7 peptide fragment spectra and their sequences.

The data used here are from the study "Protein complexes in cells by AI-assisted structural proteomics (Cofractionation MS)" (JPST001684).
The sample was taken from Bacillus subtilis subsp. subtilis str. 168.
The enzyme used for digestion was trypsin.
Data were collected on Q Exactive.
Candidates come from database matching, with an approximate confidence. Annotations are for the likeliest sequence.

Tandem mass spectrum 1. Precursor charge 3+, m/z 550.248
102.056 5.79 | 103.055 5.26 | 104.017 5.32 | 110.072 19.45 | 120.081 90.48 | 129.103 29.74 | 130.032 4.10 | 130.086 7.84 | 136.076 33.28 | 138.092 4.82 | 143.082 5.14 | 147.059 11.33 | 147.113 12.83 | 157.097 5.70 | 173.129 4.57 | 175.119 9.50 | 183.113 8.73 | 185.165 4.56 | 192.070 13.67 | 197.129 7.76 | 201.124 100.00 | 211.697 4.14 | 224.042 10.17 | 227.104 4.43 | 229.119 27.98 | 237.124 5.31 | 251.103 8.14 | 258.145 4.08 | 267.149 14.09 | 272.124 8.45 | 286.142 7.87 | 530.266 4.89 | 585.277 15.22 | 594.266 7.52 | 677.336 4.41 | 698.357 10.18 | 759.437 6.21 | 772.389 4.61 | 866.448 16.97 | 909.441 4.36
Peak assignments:
mz,ion
147.113,y1 +K
772.389,y6
909.441,y7 +H
129.103,y1-18
130.086,y1-17
258.145,y2-18
267.149,a2
102.056,Imm-E
110.072,Imm-H
120.081,Imm-F
136.076,Imm-Y
Suggested sequence: FFC[+71.0371]PC[+71.0371]HYGLYEK (90%)
Source protein: Menaquinol:cytochrome c reductase iron-sulfur subunit (qcrA, P46911)

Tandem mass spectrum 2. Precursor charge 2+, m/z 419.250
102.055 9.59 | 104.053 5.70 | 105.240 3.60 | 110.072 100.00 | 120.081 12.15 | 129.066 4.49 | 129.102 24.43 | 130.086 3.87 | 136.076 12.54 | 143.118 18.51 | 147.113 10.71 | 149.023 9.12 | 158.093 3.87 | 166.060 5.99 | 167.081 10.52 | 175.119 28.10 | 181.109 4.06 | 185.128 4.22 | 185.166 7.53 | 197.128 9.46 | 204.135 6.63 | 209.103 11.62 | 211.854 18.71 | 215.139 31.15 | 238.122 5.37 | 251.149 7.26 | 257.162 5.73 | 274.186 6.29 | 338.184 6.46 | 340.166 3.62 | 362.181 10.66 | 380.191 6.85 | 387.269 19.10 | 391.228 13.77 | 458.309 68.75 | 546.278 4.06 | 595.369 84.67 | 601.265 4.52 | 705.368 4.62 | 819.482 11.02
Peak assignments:
mz,ion
175.119,y1 +R
274.186,y2 +V
387.269,y3 +L
458.309,y4 +A
595.369,y5 +H
380.191,b3 +EIH
158.093,y1-17
257.162,y2-17
362.181,b3-18
102.055,a1
215.139,a2
181.109,internal-HA-28
185.128,internal-AL
209.103,internal-HA
251.149,internal-IH
110.072,Imm-H
Suggested sequence: EIHALVR (98%)
Share of listed intensity explained: 65%
Source protein: ATP-dependent helicase/deoxyribonuclease subunit B (addB, P23477)

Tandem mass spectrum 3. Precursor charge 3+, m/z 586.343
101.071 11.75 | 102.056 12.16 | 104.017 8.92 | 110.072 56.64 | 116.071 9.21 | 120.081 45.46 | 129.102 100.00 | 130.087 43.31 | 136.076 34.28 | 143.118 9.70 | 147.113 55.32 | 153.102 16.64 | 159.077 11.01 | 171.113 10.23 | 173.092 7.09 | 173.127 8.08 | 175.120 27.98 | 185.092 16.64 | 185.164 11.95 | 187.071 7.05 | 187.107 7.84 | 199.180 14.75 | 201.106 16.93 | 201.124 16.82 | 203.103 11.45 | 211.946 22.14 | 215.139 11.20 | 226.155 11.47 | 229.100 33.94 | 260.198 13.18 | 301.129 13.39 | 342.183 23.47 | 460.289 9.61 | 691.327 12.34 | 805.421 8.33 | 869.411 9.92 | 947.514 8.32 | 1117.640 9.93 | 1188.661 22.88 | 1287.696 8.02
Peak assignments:
mz,ion
147.113,y1 +K
260.198,y2 +I
1117.640,y10
226.155,b2 +KP
129.102,y1-18
130.087,y1-17
342.183,internal-PML
136.076,Imm-Y
Suggested sequence: KPMLVAADIYRPAAIK (90%)
Share of listed intensity explained: 37%
Source protein: Signal recognition particle protein (ffh, P37105)

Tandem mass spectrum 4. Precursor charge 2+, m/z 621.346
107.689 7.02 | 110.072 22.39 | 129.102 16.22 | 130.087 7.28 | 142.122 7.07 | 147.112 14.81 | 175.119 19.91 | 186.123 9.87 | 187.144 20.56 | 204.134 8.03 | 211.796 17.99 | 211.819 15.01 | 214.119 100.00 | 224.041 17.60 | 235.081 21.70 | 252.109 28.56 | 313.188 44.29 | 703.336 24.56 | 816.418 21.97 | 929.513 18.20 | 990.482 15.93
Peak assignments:
mz,ion
147.112,y1 +K
204.134,y2 +G
703.336,y7
816.418,y8 +I
929.513,y9 +I
214.119,b2 +VN
313.188,b3 +V
129.102,y1-18
130.087,y1-17
186.123,a2
Suggested sequence: VNVIIGENAQGK (99%)
Share of listed intensity explained: 58%
Source protein: DNA replication and repair protein RecF (recF, P05651)

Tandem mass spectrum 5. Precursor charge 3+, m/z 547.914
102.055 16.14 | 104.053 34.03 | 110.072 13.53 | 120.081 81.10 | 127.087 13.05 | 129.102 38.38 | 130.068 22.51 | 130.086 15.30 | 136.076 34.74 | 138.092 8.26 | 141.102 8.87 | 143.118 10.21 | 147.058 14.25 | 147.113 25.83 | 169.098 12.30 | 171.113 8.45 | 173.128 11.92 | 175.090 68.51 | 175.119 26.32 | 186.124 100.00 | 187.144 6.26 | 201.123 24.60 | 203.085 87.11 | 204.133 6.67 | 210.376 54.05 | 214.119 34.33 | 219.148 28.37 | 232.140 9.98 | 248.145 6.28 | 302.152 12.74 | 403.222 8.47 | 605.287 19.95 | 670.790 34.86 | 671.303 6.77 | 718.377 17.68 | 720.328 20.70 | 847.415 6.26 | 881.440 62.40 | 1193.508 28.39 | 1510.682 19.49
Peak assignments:
mz,ion
175.119,y1 +R
1193.508,y10
670.790,y11(2+) +F
720.328,y12(2+) +V
1510.682,y13 +A
203.085,b2 +MA
302.152,b3 +V
175.090,a2
102.055,Imm-E
104.053,Imm-M
120.081,Imm-F
Suggested sequence: MAVFC[+71.0371]EGGAEAC[+71.0371]RR (90%)
Source protein: Uncharacterized protein YpuI (ypuI, P35156)

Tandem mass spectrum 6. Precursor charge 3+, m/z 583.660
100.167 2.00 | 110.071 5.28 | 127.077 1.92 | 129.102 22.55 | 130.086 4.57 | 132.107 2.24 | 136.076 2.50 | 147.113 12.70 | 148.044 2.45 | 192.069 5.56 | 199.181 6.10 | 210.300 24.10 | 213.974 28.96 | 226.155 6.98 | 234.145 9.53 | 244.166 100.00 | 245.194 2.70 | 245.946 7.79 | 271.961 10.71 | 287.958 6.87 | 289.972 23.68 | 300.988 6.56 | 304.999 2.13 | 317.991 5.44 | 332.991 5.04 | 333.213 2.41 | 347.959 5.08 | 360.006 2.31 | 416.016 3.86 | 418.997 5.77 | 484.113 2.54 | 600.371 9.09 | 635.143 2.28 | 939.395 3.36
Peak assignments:
mz,ion
147.113,y1 +K
234.145,y2 +S
333.213,y3 +V
600.371,y6 +GPL
129.102,y1-18
130.086,y1-17
110.071,Imm-H
Suggested sequence: QGAGLHKDTQIGPLVSK (90%)
Share of listed intensity explained: 19%
Source protein: Putative aldehyde dehydrogenase DhaS (dhaS, O34660)

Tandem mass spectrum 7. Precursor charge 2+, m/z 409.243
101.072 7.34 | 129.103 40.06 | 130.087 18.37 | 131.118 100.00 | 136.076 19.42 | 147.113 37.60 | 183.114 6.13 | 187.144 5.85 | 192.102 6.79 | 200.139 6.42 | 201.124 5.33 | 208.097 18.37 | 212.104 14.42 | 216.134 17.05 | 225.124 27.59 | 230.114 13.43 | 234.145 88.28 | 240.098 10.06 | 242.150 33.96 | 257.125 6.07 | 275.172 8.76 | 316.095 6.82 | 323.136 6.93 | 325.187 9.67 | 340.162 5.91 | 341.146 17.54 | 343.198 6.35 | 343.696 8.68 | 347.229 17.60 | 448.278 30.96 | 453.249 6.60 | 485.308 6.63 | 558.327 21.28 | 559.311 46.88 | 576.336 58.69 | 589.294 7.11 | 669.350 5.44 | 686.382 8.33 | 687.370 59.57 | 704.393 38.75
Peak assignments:
mz,ion
147.113,y1 +K
234.145,y2 +S
347.229,y3 +I
448.278,y4 +T
576.336,y5 +Q
704.393,y6 +Q
242.150,b2 +LQ
129.103,y1-18
130.087,y1-17
216.134,y2-18
558.327,y5-18
559.311,y5-17
686.382,y6-18
687.370,y6-17
343.696,y6-18(2+)
225.124,b2-17
453.249,b4-18
183.114,internal-IS-18
201.124,internal-IS
212.104,internal-QT-18
230.114,internal-QT
257.125,internal-QQ
325.187,internal-QTI-18
343.198,internal-QTI
101.072,Imm-Q
Suggested sequence: LQQTISK (99%)
Share of listed intensity explained: 73%
Source protein: Signal recognition particle protein (ffh, P37105)